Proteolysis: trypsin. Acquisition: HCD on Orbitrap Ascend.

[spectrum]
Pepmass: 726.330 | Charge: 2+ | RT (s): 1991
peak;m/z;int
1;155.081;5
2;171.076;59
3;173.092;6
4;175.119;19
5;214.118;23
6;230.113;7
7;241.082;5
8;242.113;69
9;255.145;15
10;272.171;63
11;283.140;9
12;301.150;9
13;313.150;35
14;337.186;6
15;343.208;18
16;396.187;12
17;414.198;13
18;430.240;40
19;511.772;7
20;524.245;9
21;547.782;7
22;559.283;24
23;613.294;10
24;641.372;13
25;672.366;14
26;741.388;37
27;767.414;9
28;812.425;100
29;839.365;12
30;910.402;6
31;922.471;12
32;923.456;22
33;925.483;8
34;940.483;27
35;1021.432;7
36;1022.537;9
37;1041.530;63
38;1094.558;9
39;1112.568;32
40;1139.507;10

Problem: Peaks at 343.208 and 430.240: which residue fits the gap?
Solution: A difference of 87.032 is observed; it matches serine (S), residue mass 87.032.

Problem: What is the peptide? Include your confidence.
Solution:
1. (+42.01)-AGAATQAS(+79.97)LESAPR (secure, 99%)

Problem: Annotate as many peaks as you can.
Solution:
int AT-H2O	155.08
b2	171.08
int AT	173.09
y1	175.12
a3	214.12
int TQ	230.11
b3	242.11
y2-NH3	255.15
y2	272.17
int ATQ-H2O	283.14
int ATQ	301.15
b4	313.15
y3	343.21
b5-H2O	396.19
b5	414.20
y4	430.24
b6-H2O	524.25
y5	559.28
b7	613.29
y6	672.37
y7-H3PO4	741.39
y8-H3PO4	812.43
y7	839.37
y8	910.40
y9-H3PO4	940.48
y9-NH3	1021.43
y10-H3PO4	1041.53
y11-H3PO4	1112.57
y10	1139.51

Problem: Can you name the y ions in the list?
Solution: y1, y2, y3, y4, y5, y6, y7, y8 and y10.

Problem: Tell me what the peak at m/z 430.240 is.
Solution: The identity of the m/z 430.240 peak is y4: the last 4 residues (SAPR), charge 1+.

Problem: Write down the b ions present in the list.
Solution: b2, b3, b4, b5 and b7.

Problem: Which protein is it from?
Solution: Queuine tRNA-ribosyltransferase catalytic subunit 1 (QTRT1, Q9BXR0), residues 2 to 15.